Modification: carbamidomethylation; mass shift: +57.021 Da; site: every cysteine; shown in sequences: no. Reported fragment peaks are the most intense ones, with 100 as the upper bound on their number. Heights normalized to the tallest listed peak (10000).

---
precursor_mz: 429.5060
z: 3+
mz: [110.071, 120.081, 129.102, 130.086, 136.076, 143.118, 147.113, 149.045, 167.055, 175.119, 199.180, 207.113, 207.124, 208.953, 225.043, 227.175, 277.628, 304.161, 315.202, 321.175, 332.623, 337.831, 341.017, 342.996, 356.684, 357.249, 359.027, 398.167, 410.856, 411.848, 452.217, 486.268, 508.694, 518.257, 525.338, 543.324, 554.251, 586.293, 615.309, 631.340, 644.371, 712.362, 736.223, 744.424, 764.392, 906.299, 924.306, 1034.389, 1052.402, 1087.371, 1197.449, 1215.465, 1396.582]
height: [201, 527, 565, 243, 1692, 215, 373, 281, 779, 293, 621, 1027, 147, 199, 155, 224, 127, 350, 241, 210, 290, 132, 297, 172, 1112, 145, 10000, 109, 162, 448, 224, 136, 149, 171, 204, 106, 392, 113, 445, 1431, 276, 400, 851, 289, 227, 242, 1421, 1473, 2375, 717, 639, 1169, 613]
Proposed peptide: AYGGAYDVMSSK + a calcium ion in place of two protons (+37.947 Da) (site open), very likely
Protein match: Propionyl-CoA carboxylase beta chain, mitochondrial (PCCB, P05166) | Residues: 434-445 | Precursor neutral mass: 1285.496 Da
Assignments: 1052.402 y10, 136.076 immonium Y, 1034.389 y10-H2O, 1215.465 y11, 207.113 a2, 736.223 b7, 1197.449 y11-H2O, 129.102 y1-H2O, 147.113 y1, 130.086 y1-NH3, 452.217 y4, 321.175 y3

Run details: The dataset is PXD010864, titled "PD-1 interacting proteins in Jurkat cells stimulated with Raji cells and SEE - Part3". The sample material stems from Homo sapiens. Sample conditions: strain: Jurkat T cells with Raji B cells; material: cell lysate; extract: Strep-Tactin affinity purification of PD-1 complexes. The protease here was trypsin. MS used: Orbitrap Fusion Lumos. Peaks come from MaxQuant's processed lists, in which most multiply charged fragments are given as 1+.